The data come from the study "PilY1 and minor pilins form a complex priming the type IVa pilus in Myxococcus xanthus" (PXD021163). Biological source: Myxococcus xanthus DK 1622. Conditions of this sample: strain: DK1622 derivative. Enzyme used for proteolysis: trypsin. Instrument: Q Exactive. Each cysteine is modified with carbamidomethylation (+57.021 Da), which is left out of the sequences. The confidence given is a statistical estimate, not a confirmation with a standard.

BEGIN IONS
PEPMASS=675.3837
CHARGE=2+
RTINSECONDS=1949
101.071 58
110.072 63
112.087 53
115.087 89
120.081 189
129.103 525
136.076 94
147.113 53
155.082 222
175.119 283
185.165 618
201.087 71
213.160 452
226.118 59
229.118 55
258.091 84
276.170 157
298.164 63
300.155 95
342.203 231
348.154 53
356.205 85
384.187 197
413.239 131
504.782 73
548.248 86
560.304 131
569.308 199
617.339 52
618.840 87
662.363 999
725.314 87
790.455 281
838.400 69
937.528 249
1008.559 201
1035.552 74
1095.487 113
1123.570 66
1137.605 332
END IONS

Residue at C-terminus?
Arginine, i.e. R.

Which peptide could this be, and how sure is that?
LVEAFKPLYGGR
Assignment confidence: near certain, 99%
Not ruled out: nothing close

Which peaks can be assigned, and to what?
Imm-R-17 112.087; Imm-F 120.081; Imm-Y 136.076; y1 175.119; a2 185.165; internal EA 201.087; b2 213.160; internal VE 229.118; internal FK 276.170; internal VEA 300.155; b3 342.203; internal EAF 348.154; b4 413.239; y9^2+ 504.782; b5 560.304; y10^2+ 569.308; y11^2+ 618.840; y6 662.363; y7 790.455; y8 937.528; y9 1008.559; y10 1137.605

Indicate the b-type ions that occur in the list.
b2, b3, b4 and b5.

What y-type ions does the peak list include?
y1, y6, y7, y8, y9, y10 and y11.

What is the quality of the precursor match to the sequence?
The expected m/z is 675.3824, making the error +1.9 ppm.

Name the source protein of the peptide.
Lipoprotein (MXAN_6709, Q1CXP7), residues 171 to 182.